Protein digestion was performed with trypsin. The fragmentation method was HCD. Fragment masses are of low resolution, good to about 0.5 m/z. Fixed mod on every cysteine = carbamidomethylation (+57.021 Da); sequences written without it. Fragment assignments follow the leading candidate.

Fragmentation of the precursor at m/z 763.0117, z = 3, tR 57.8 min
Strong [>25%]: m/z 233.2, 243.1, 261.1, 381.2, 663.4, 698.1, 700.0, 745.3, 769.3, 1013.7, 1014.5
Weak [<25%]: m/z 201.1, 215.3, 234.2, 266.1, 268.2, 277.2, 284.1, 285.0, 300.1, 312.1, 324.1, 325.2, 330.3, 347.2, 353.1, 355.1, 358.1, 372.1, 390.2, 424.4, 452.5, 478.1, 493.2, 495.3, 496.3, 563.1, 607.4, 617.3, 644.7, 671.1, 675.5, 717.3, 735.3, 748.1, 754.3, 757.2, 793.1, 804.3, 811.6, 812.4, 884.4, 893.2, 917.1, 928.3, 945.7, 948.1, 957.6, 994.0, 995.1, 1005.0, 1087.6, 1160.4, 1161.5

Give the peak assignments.
233.2 → a2
261.1 → b2
347.2 → y3
478.1 → y4
698.1 → y6
700.0 → y12++
757.2 → prec-H2O+++
769.3 → y7
793.1 → y13++
884.4 → y8
957.6 → y16++
1013.7 → y17++
1087.6 → y18++
1160.4 → y10
1161.5 → y10 isotope

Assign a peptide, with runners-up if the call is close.
IFLEEAWHTFEDAGYMGDR
ID confidence: 99%

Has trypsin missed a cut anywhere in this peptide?
Missed sites: 0.

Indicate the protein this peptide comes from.
Polyketide synthase PksM (pksM, P40872), residues 3616 to 3634.

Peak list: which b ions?
b2.

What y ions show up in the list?
y3, y4, y6, y7, y8, y10, y12, y13, y16, y17 and y18.